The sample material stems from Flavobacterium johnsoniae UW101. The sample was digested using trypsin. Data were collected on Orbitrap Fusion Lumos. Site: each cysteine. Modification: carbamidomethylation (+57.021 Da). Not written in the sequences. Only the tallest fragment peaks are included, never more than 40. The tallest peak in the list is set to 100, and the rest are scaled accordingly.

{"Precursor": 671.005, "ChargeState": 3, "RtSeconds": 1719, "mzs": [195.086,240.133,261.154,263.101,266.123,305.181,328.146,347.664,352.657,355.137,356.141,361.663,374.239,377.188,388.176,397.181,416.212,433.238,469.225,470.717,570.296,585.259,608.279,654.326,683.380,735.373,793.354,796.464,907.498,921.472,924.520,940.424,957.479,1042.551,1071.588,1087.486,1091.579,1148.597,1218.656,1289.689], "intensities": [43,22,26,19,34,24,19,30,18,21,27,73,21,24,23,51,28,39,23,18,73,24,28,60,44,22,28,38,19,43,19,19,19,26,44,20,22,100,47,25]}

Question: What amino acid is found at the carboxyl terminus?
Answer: Lysine, symbol K.

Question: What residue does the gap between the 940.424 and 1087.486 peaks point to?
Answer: The distance between the peaks is 147.062, which fits the residue mass of phenylalanine (F), 147.068.

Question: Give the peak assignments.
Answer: y5 = 570.30; b7^2 = 361.66; b8^2 = 397.18; y10 = 1218.66; y6 = 683.38; y9 = 1071.59; y4 = 433.24; y7 = 796.46; int QH = 266.12; y4-NH3 = 416.21; b11^2 = 608.28; b8 = 793.35; y11 = 1289.69; y3 = 305.18; b6 = 585.26; b8-H2O^2 = 388.18; b10 = 1087.49; y8-NH3 = 907.50; b9 = 940.42; y17^2 = 957.48; y8 = 924.52; b7-H2O^2 = 352.66; b9^2 = 470.72

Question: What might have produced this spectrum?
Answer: PGTNSQHAFFQLIHQGTK, 99%

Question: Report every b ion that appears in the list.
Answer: b6, b7, b8, b9, b10 and b11.